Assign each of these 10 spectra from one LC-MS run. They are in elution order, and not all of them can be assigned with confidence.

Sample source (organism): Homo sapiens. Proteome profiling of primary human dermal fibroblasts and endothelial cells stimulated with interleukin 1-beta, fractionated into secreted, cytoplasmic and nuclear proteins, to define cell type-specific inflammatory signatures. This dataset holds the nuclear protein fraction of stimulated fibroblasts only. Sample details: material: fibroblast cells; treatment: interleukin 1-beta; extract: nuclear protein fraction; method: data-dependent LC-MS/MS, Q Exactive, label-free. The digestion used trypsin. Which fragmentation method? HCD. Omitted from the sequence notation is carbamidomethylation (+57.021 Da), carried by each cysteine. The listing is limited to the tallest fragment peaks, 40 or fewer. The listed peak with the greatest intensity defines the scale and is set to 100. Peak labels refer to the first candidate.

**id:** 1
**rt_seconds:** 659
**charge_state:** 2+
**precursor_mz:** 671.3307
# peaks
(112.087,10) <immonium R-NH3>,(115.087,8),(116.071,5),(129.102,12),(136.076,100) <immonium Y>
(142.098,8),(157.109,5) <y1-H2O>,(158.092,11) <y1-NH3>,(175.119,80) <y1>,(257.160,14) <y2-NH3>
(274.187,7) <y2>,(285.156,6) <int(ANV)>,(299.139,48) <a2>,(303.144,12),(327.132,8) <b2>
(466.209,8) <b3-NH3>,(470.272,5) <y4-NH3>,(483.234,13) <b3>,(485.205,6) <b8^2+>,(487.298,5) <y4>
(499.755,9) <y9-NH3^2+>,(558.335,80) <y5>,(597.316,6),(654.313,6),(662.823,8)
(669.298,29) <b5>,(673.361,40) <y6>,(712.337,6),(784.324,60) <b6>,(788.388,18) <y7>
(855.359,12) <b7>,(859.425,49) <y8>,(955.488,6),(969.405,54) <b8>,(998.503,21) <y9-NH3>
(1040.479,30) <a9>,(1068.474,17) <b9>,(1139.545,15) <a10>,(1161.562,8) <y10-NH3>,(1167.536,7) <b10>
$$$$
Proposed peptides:
1) YYRADDANVVR (99%)
PTMs: none
Calculated mass: 1340.6473 Da
From protein: Collagen alpha-1(I) chain (COL1A1, P02452)
Residues: 1215-1225
Residues the ladder does not order: none

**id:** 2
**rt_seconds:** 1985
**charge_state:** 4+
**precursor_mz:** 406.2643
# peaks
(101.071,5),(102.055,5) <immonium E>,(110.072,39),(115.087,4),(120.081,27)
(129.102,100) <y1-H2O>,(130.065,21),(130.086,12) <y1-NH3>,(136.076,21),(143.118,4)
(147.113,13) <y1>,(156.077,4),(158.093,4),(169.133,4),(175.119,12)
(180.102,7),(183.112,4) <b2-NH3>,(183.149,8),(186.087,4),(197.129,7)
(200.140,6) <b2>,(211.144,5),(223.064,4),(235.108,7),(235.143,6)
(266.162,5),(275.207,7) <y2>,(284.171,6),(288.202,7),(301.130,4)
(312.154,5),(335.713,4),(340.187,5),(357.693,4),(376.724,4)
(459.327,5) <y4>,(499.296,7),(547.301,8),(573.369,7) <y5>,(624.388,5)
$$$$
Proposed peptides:
1) AKLGLKPLEVNAIKK (90%)
PTMs: none
Calculated mass: 1621.0291 Da
From protein: U4/U6.U5 tri-snRNP-associated protein 1 (SART1, O43290)
Residues: 128-142
Residues the ladder does not order: A1-K2, L3-V10, A12-I13

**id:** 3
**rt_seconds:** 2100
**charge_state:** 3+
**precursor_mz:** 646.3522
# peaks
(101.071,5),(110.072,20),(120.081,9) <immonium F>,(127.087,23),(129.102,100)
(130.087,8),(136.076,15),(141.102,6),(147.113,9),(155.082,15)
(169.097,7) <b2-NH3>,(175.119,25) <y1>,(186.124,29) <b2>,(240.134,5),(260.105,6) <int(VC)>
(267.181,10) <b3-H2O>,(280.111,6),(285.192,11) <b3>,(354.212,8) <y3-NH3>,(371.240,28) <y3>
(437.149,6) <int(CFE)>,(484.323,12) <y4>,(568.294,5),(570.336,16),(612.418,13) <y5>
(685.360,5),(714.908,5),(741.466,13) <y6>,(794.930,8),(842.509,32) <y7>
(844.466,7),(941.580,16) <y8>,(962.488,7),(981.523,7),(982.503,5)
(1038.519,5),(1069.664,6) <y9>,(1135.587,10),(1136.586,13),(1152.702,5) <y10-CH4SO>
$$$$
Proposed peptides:
1) GKVCFEM(+15.99)KVTEKIPVR (99%)
PTMs: oxidation on M7
Calculated mass: 1936.0274 Da
From protein: Heterogeneous nuclear ribonucleoprotein U (HNRNPU, Q00839)
Residues: 332-347
Residues the ladder does not order: G1-K2, C4-M7, P14-V15

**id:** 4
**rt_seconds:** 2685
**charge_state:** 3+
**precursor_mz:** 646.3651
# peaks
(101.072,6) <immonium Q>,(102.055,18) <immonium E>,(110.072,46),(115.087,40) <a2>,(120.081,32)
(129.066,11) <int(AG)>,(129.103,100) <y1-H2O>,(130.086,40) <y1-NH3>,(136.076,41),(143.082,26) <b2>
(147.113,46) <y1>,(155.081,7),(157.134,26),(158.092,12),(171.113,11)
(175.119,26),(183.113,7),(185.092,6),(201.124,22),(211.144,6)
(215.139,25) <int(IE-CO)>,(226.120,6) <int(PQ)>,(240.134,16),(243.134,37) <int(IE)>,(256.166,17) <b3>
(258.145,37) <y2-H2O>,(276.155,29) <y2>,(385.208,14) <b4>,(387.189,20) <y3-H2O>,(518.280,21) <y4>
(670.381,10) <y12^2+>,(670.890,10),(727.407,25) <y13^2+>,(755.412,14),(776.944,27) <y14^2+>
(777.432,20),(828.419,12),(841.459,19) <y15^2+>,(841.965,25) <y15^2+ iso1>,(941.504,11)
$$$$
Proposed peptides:
1) AAIEVNAGRKPQAILEEK (90%)
PTMs: none
Calculated mass: 1936.0742 Da
From protein: Actin filament-associated protein 1 (AFAP1, Q8N556)
Residues: 597-614
Residues the ladder does not order: A7-I14, L15-E16

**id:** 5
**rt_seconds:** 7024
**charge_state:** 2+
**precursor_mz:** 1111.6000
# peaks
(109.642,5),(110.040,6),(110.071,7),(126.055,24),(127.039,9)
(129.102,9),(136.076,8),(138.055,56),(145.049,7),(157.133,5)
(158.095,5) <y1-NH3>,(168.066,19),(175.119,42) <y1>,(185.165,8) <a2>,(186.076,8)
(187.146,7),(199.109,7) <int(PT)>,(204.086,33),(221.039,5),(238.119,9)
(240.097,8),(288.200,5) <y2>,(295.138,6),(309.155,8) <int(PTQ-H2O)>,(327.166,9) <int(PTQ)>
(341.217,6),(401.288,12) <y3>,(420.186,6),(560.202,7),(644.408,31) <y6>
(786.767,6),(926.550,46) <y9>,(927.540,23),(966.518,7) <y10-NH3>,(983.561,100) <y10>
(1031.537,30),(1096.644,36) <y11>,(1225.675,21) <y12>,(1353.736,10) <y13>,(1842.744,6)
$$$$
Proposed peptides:
1) VLSGGPTQQQELGPGQGSVLLR with an M+1 precursor (85%)
PTMs: none
Calculated mass: 2220.1862 Da
From protein: Collagen alpha-1(VII) chain (COL7A1, Q02388)
Residues: 362-383
Residues the ladder does not order: V1-Q9, P14-Q16, G17-V19

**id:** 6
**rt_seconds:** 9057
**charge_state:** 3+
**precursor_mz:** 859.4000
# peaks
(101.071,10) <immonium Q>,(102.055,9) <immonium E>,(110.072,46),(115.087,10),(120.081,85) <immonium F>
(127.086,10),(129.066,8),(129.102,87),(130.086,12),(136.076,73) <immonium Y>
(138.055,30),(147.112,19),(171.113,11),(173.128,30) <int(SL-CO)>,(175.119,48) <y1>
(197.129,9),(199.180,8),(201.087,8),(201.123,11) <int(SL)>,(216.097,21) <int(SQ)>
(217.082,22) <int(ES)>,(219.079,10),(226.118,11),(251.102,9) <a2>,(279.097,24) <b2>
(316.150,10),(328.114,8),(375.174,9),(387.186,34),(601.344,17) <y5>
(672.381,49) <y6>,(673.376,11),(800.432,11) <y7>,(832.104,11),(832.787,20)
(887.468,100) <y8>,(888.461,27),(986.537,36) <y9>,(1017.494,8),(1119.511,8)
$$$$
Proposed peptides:
1) YDASKGM(+15.99)ESLEDTFVSQANALQR (90%)
PTMs: oxidation on M7
Calculated mass: 2575.1860 Da
From protein: Putative ATP-dependent RNA helicase DHX57 (DHX57, Q6P158)
Residues: 939-961
Residues the ladder does not order: Y1-D2, A3-F14, N19-Q22

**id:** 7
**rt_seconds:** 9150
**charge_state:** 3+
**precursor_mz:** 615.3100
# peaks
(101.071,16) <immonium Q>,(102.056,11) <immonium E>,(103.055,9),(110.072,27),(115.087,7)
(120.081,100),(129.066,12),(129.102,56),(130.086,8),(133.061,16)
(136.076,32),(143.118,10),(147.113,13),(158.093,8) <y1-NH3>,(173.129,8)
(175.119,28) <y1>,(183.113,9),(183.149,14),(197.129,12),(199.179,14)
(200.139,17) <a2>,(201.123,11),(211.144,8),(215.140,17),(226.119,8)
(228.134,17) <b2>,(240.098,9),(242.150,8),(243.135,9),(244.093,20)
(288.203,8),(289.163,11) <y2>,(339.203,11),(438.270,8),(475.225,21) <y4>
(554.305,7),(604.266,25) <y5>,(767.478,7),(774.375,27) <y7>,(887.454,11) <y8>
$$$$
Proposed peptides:
1) NLETLQQELGIEGENR with an M+1 precursor (80%)
2) NLETLQ(+0.98)QELGIEGENR (5%)
3) NLETLQQ(+0.98)ELGIEGENR (5%)
From protein: Mitochondrial inner membrane m-AAA protease component AFG3L2 (AFG3L2, Q9Y4W6)
Residues: 225-240

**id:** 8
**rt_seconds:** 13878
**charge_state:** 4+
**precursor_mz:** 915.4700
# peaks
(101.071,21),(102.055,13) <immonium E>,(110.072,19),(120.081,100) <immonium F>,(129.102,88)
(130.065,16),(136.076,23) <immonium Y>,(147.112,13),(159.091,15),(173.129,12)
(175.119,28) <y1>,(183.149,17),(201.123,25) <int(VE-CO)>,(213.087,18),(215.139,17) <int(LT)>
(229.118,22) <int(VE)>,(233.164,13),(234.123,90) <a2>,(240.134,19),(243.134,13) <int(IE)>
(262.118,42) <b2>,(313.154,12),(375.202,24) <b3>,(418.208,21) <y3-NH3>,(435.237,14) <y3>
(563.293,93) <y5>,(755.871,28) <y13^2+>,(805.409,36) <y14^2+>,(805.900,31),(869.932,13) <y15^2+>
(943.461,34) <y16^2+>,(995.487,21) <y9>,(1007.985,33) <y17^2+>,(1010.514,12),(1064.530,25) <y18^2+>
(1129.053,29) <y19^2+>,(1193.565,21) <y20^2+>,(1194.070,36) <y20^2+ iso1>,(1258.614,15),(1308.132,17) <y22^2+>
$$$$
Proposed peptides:
1) NFIEKVEALTKEELEFEVPFRDLGFN(+0.98)GAPYR (99%)
PTMs: deamidation on N26
Calculated mass: 3657.8355 Da
From protein: FACT complex subunit SPT16 (SUPT16H, Q9Y5B9)
Residues: 782-812
Residues the ladder does not order: N1-F2, E4-L9, T10-K11, P19-D22, L23-N26, G27-A28, P29-Y30

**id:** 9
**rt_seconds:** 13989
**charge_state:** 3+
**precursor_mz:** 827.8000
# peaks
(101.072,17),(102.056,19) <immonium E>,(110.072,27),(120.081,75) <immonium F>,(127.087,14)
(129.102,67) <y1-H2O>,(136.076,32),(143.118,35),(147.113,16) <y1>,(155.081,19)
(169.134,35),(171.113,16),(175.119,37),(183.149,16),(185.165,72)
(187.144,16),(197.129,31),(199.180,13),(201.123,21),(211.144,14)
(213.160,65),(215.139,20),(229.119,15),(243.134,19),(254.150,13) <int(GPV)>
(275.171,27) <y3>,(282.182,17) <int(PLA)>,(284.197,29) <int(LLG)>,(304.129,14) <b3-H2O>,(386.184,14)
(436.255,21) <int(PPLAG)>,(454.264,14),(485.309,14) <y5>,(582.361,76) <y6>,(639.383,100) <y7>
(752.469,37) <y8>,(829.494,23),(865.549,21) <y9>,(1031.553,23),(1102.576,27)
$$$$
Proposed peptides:
1) FSSAVGLVTIVECGPVLLGPPLAGK (90%)
PTMs: only the fixed ones
Calculated mass: 2480.3713 Da
From protein: Monocarboxylate transporter 2 (SLC16A7, O60669)
Residues: 371-395
Residues the ladder does not order: F1-V16, P21-L22, A23-G24

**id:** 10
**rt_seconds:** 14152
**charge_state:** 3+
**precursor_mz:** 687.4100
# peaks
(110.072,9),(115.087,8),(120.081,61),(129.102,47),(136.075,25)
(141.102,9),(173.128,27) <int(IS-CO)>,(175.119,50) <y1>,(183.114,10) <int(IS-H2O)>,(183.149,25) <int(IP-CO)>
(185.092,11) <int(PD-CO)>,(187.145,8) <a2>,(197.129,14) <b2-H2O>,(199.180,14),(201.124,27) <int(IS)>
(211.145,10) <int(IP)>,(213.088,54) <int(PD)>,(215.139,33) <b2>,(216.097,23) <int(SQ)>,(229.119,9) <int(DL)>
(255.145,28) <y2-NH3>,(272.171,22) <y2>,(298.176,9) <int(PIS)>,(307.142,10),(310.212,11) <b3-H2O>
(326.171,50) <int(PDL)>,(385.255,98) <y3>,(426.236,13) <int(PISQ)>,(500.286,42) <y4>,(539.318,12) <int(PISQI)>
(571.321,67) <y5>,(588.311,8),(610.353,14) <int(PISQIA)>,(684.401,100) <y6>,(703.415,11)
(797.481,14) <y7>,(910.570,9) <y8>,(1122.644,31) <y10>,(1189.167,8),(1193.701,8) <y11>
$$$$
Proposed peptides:
1) LTIPISQIAPDLILADLPR with an M+1 precursor (90%)
PTMs: none
Calculated mass: 2058.2089 Da
From protein: Leucine-rich repeat serine/threonine-protein kinase 2 (LRRK2, Q5S007)
Residues: 1848-1866
Residues the ladder does not order: L1-T2, I3-I8, P10-D11